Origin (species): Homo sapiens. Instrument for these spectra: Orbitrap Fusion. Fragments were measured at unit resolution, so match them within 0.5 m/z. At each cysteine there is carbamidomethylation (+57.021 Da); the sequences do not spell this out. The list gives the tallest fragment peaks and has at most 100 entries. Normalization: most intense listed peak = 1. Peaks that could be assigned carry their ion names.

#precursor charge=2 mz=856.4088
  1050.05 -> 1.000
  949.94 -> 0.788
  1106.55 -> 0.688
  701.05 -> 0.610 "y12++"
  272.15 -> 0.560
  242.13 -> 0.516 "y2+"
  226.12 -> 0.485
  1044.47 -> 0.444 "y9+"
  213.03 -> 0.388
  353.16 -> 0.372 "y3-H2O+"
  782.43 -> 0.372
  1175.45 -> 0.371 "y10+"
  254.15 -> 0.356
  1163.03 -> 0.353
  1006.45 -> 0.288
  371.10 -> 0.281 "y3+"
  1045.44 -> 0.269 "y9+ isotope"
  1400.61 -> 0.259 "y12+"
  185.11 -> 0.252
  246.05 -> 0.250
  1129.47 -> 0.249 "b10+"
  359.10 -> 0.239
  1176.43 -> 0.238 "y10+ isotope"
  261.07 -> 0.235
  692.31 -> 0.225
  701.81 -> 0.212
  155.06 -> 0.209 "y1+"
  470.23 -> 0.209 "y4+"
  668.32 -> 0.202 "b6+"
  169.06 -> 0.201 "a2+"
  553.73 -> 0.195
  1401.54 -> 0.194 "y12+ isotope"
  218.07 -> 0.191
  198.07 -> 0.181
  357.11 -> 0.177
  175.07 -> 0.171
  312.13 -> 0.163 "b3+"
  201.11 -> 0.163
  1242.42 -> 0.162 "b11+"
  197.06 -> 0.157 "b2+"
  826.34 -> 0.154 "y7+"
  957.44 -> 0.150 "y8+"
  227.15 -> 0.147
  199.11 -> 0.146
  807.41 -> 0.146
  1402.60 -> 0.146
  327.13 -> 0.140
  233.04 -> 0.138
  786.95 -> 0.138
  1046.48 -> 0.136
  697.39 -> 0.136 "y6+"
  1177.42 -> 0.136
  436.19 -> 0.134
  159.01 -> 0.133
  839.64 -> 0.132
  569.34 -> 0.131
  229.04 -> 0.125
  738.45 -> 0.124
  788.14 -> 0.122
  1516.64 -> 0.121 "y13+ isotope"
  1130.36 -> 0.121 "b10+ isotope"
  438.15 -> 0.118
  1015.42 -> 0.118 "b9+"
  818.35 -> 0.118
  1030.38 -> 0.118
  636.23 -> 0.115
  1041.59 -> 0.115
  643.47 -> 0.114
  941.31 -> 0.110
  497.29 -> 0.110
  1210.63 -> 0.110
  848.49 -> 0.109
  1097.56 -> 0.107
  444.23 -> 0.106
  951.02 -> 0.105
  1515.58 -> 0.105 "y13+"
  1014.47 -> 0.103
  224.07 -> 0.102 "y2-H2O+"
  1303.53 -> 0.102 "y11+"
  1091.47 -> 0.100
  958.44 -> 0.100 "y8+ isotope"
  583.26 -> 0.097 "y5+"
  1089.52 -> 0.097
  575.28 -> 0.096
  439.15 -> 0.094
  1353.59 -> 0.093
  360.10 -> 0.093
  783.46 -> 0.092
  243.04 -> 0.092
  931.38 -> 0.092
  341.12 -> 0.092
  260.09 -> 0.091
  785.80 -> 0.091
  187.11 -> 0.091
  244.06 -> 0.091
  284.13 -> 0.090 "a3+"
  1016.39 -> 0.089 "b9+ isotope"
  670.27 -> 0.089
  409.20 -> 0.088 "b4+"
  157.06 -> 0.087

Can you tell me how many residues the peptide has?
Length: 15 residues.

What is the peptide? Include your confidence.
{"VPDPQMSMENLVESK[Label:13C(6)15N(2)]": "99%"}